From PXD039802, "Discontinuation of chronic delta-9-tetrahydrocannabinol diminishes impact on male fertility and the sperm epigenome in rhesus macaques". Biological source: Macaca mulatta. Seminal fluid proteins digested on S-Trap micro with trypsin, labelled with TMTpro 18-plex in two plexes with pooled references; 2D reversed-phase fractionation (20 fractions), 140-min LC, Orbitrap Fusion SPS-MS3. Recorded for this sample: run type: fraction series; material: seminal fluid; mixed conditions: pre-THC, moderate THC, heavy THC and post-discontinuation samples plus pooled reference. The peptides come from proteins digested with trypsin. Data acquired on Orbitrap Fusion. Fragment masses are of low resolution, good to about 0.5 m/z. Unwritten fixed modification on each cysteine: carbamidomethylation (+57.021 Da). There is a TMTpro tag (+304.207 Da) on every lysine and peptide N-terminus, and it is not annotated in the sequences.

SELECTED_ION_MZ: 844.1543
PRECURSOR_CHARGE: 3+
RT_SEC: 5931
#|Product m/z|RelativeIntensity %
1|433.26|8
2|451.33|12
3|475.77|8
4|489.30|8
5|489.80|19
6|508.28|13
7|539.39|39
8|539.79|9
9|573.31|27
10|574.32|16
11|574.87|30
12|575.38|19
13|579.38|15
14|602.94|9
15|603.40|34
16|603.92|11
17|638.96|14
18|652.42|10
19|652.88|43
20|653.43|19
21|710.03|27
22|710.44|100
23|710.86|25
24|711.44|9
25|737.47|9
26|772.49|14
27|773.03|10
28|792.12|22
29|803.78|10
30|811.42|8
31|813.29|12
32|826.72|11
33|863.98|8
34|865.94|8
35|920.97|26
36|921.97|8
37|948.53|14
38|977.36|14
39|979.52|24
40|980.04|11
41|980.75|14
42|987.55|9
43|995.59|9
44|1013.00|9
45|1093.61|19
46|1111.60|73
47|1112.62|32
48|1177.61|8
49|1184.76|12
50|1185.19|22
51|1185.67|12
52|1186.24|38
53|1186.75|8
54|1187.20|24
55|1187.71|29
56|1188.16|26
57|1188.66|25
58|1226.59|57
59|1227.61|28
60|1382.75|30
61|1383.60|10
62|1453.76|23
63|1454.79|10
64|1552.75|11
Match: KQIVAGVN[Deamidated]YFLDVELGR
Chance of being right: 99%
Next best: none found
Error: -1.6 ppm | Explained intensity: 54% | Cleavages seen: 10 of 16 | Protein match: Cystatin-C (CST3, O19092) | Organism: Macaca mulatta | Neutral mass: 2529.441 Da
Fragment assignments: {"710.44": "b8(2+)", "1111.60": "y9", "1226.59": "y10", "652.88": "b7(2+)", "539.39": "b4(2+)", "603.40": "b6(2+)", "1112.62": "y9 isotope", "574.87": "b5(2+)", "1382.75": "y12", "1187.71": "b6-18", "1227.61": "y10 isotope", "573.31": "y5", "979.52": "b12(2+)", "1453.76": "y13", "792.12": "b9(2+)", "489.80": "b3(2+)", "1093.61": "b14(2+) or y9-18", "948.53": "y8", "1552.75": "y14", "1454.79": "y13 isotope", "1383.60": "y12 isotope", "737.47": "b1", "433.26": "b2(2+)"}